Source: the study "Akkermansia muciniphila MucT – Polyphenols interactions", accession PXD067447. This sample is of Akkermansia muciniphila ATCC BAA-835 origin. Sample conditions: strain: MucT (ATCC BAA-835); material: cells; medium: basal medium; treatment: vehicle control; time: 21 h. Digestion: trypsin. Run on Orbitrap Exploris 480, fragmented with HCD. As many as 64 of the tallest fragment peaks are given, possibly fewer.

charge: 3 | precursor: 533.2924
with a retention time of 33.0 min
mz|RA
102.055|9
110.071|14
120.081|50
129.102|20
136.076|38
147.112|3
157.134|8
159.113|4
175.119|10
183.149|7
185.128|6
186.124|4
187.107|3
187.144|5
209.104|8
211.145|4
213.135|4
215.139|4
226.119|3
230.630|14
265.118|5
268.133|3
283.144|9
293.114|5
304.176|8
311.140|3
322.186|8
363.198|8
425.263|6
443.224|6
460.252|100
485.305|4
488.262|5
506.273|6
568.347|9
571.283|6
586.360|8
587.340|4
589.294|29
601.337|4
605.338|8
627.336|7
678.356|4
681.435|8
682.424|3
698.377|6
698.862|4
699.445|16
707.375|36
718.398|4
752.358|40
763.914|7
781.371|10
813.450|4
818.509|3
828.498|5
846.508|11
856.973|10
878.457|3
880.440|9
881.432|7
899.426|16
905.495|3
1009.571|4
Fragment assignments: {"175.119": "y1", "363.198": "y3", "460.252": "y4", "230.630": "y4 2+", "589.294": "y5", "752.358": "y6", "899.426": "y7", "186.124": "b2", "485.305": "b5", "586.360": "b6", "699.445": "b7", "846.508": "b8", "1009.571": "b9", "443.224": "y4-NH3", "571.283": "y5-H2O", "568.347": "b6-H2O", "681.435": "b7-H2O", "828.498": "b8-H2O", "818.509": "a8", "159.113": "int(SV-CO)", "187.107": "int(SV)", "187.144": "int(LT-CO)", "215.139": "int(LT)", "265.118": "int(YE-CO)", "283.144": "int(FY-CO)", "293.114": "int(YE)", "311.140": "int(FY)", "102.055": "imm E", "120.081": "imm F", "136.076": "imm Y"}
Top candidate: GKSVLTLFYEPSTR
Confidence: 98%
Modifications: none
Molecular formula: C73H116N18O22
Explained intensity: 64%
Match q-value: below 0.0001
Protein match: Aspartate carbamoyltransferase catalytic subunit (pyrB, B2ULR3)
Location: 45-58
Protein's organism: Akkermansia muciniphila
Precursor neutral mass: 1596.855 Da